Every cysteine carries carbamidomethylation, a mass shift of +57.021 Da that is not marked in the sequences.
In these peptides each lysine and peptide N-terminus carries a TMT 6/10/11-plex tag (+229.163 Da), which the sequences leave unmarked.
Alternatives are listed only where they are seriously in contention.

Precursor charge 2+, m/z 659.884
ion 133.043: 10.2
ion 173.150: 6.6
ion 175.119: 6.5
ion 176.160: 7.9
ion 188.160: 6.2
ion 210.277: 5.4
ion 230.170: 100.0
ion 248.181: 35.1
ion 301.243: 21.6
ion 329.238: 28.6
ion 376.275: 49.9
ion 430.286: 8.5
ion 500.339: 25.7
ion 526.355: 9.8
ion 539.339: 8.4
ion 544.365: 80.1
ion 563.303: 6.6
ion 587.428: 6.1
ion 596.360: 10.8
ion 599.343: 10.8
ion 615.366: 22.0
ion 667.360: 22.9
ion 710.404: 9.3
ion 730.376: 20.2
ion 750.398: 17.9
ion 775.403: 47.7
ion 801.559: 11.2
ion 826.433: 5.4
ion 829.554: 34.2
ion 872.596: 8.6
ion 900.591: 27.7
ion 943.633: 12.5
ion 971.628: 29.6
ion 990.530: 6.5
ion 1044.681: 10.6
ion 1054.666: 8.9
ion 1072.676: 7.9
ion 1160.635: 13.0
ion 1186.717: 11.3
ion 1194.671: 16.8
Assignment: VTTEDPAK
Confidence: 95%
Elemental formula: C52[13C]8H101N11[15N]2O19
Backbone bonds with an ion: 4 of 7
Neutral mass: 1317.753 Da
Peak labels:
230.170  tag ion
301.243  a1
329.238  b1
376.275  y1
430.286  b2
526.355  y3-H2O
544.365  y3
775.403  b5
990.530  y7

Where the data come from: Sample details: organism: Eulimnogammarus cyaneus; material: whole body; mixed conditions: heat shock (24.6 °C, 24 h), control 6 °C before and after exposition, pooled reference. Proteins were cut into peptides with trypsin. The measurements were made on Q Exactive. Processing: isotope clusters collapsed and converted to charge 1; other peaks left as measured.